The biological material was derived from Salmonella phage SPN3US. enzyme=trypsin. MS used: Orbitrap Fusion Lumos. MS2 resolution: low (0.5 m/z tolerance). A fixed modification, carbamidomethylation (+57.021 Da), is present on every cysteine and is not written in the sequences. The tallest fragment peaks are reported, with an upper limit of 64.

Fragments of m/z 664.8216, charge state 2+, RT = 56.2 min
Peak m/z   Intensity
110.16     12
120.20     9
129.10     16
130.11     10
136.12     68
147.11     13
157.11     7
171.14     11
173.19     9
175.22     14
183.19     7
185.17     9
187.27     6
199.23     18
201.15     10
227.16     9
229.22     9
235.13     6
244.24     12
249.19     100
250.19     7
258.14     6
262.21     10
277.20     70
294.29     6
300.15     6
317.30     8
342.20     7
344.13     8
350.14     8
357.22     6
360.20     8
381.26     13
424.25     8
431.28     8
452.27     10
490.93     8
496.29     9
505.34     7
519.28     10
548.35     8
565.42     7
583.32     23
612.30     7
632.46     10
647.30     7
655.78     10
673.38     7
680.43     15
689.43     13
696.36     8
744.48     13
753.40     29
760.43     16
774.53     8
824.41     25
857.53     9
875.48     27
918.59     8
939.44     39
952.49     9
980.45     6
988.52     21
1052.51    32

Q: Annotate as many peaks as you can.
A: 129.10: y1-H2O+, 147.11: y1+, 249.19: a2+, 277.20: b2+, 381.26: y3+, 496.29: y4+, 505.34: b4+, 548.35: a5+, 583.32: y5+, 655.78: p-H2O++, 696.36: y6+, 753.40: y7+, 824.41: y8+, 939.44: y9+, 1052.51: y10+

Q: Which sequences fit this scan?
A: YLIDAGLSDM(ox)SK (confidence 0.99)

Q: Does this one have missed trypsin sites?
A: Count: 0.